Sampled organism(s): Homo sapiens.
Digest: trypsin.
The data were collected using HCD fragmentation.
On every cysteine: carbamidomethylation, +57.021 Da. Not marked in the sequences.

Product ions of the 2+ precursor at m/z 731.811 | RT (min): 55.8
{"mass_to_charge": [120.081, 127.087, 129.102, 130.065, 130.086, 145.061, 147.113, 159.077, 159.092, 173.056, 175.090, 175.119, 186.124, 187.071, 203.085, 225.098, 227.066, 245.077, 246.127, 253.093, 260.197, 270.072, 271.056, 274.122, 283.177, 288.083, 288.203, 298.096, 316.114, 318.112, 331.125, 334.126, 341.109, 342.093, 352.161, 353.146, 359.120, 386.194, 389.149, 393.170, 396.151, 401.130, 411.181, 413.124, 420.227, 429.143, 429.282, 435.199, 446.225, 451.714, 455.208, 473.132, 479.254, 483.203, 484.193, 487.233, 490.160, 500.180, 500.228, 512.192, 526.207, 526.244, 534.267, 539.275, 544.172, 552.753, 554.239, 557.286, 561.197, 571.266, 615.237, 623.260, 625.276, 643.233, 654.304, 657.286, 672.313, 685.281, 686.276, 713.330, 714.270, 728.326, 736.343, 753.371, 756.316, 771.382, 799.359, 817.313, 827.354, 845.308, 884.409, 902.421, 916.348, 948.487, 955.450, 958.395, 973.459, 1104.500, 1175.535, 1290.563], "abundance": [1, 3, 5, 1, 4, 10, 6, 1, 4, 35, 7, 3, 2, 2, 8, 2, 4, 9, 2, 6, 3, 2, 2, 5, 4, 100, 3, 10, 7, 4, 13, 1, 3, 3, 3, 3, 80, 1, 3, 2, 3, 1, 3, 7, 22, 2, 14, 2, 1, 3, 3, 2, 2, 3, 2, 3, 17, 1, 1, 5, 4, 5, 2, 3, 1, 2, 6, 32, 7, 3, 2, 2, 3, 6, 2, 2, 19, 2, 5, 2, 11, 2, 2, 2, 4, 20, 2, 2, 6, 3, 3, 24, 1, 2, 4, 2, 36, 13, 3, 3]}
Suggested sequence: (carb)-EDAMAMVDHCLK
Confidence: confident
Other candidates: none found
Modified residues: carbamylation on the N-terminus | Share of listed intensity explained: 77% | Cleavages seen: 11 of 11 | Protein match: Matrin-3 (MATR3, P43243) | Residues: 543-554 | Taxon: Homo sapiens
Peaks accounted for: {"y1": 147.113, "y2": 260.197, "y3": 420.227, "y4": 557.286, "y5": 672.313, "y6": 771.382, "y6^2+": 386.194, "y7": 902.421, "y7^2+": 451.714, "y8": 973.459, "y8^2+": 487.233, "y9": 1104.500, "y9^2+": 552.753, "y10": 1175.535, "y11": 1290.563, "b1": 173.056, "b2": 288.083, "b3": 359.120, "b4": 490.160, "b5": 561.197, "y1-18": 129.102, "y1-17": 130.086, "y4-18": 539.275, "y5-18": 654.304, "y6-18": 753.371, "y7-18": 884.409, "y8-18": 955.450, "b2-18": 270.072, "b3-18": 341.109, "a1": 145.061, "a3": 331.125, "DA-28 internal": 159.077, "AM-28 internal": 175.090, "DA internal": 187.071, "AM internal": 203.085, "DH-28 internal": 225.098, "CL-28 internal": 246.127, "DH internal": 253.093, "CL internal": 274.122, "HC internal": 298.096, "DAM internal": 318.112, "MAM internal": 334.126, "VDH internal": 352.161, "DAMA internal": 389.149, "HCL internal": 411.181, "DHC internal": 413.124, "MVDH internal": 483.203, "VDHC internal": 512.192, "DHCL internal": 526.207}